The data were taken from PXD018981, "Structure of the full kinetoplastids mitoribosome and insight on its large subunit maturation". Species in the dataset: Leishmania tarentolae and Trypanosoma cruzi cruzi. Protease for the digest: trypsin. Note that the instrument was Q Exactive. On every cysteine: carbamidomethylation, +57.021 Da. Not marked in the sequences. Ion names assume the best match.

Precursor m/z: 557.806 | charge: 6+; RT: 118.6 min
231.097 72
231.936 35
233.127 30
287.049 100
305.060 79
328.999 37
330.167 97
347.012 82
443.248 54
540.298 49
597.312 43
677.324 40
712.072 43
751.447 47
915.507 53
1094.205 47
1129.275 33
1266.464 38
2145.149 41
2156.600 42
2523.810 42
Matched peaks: 597.312 (y5), 231.097 (b2 +TE), 330.167 (b3 +V), 443.248 (b4 +L), 540.298 (b5 +P)
Likeliest peptide: TEVLPVVIRPPTSYVPNHEVFLEKADVHR (0.60)
Neutral mass: 3340.792 Da